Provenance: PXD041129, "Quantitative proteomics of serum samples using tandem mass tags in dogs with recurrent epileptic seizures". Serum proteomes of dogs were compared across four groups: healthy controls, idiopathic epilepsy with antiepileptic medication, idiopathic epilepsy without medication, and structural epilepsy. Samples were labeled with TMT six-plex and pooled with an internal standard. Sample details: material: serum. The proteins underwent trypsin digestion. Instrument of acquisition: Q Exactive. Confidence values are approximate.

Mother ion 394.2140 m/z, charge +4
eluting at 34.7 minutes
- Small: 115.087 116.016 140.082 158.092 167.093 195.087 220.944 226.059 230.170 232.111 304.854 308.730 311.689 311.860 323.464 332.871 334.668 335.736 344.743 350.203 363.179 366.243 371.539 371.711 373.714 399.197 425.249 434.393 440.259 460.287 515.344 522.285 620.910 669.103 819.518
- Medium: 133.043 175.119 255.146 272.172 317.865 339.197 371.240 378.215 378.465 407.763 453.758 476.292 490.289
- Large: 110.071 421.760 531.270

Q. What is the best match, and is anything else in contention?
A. (+229.16)-M(+15.99)K(+229.16)N(+0.98)GHC(+57.02)VPR
Chance of being right: 0.99

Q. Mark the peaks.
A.
* 110.071 = Imm-H
* 133.043 = Imm-C(cam)
* 158.092 = y1-NH3
* 167.093 = int. GH-CO
* 175.119 = y1
* 195.087 = int. GH
* 230.170 = tag ion
* 255.146 = y2-NH3
* 272.172 = y2
* 334.668 = y5(2+)
* 363.179 = y6(2+)
* 371.240 = y3
* 378.215 = precursor-CH4SO(4+)
* 378.465 = precursor-CH4SO(4+) M+1
* 425.249 = b3(2+)
* 453.758 = b4(2+)
* 522.285 = b5(2+)
* 531.270 = y4

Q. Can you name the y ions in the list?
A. y1, y2, y3, y4, y5 and y6.

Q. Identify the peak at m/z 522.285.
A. That's b5(2+) at m/z 522.285, in other words the first 5 residues (MKNGH), charge 2+.

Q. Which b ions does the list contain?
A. b3, b4 and b5.